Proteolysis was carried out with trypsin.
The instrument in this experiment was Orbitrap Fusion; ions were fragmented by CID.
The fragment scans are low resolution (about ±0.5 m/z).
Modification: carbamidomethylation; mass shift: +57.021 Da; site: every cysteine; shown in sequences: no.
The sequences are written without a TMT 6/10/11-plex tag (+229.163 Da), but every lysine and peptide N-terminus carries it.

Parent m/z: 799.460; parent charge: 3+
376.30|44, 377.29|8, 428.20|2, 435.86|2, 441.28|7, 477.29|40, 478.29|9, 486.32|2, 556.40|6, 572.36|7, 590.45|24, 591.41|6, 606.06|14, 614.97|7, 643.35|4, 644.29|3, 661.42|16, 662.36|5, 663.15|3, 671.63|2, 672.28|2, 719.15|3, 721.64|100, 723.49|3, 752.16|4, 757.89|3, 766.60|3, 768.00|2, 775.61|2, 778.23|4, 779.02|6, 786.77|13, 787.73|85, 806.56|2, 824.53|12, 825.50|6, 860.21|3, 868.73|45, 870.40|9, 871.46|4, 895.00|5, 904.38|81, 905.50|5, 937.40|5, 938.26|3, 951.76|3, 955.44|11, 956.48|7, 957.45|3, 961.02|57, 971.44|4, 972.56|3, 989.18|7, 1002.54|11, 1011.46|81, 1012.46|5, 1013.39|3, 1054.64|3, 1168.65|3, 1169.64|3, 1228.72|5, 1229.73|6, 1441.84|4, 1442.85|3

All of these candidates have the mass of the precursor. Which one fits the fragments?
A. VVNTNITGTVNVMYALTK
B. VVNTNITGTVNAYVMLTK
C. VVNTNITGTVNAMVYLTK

Result: A, VVNTNITGTVNVMYALTK. Totals of matched b and y ions: 15 for A, 12 for B and 12 for C.

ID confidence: very high
Annotated peaks: y1 +K = 376.30, y2 +T = 477.29, y3 +L = 590.45, y4 +A = 661.42, y5 +Y = 824.53, y6 +M = 955.44, y7 +V = 1054.64, y8 +N = 1168.65, b2 +VV = 428.20, b6 = 870.40, b7 +T = 971.44, b10 +GTV = 1228.72, b10 2+ = 614.97, b12 +NV = 1441.84, b12 2+ = 721.64, b13 2+ +M = 786.77, b14 2+ +Y = 868.73, b15 2+ +A = 904.38, b16 2+ +L = 961.02, y3-H2O = 572.36, y5-H2O = 806.56, b10-H2O 2+ = 606.06, b17-H2O 2+ or b17-NH3 2+ = 1002.54, b17 2+ or b8-NH3 = 1011.46, y1 isotope = 377.29, y2 isotope = 478.29, y3 isotope = 591.41, y4 isotope = 662.36, y5 isotope = 825.50, b6 isotope = 871.46, y6 isotope = 956.48, b7 isotope = 972.56, b12 isotope = 1442.85